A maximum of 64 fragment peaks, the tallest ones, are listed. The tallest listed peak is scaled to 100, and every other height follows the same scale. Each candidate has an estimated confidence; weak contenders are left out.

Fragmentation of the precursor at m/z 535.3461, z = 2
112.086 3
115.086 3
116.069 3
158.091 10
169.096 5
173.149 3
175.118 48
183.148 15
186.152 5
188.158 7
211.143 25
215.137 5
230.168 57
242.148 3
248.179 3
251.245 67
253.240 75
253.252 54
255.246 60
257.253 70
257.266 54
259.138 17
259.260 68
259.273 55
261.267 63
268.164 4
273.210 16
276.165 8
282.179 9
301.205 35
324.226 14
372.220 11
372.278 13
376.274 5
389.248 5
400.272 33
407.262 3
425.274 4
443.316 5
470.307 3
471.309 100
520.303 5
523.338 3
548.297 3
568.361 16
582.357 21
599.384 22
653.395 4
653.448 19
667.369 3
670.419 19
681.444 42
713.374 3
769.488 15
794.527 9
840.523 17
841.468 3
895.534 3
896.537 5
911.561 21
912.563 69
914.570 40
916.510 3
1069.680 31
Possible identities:
1. [TMT6plex]-AVAPLLTR | secure, 99%
Calculated mass: 1068.6858 Da
Precursor mass error: -7.6 ppm
Intensity explained: 41%
From protein: Epidermal growth factor receptor kinase substrate 8 (MGAL_10B049922, A0A8B6GM96)
Position in protein: 356-363
Stretches of unproven order: none
Annotation:
112.086: R-NH3 immonium
158.091: y1-NH3
175.118: y1
230.168: cleaved tag
259.138: y2-NH3
268.164: int(VAP)
273.210: a1
276.165: y2
282.179: int(APL)
301.205: b1
324.226: int(PLL)
372.220: y3-NH3
372.278: a2
389.248: y3
400.272: b2
425.274: int(PLLT)
443.316: a3
471.309: b3
568.361: b4
582.357: y5-NH3
599.384: y5
653.395: y6-NH3
653.448: a5
670.419: y6
681.444: b5
769.488: y7
794.527: b6
1069.680: prec

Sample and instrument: Source species: Mytilus galloprovincialis. Recorded for this sample: material: oocytes; multiplexed conditions: seawater control, DMSO 1.5 M, ethylene glycol 1.5 M, each cryoprotectant with flash freezing or monitored slow freezing; fraction: 7. Proteins were cut into peptides with trypsin. MS/MS acquired on LTQ Orbitrap Elite.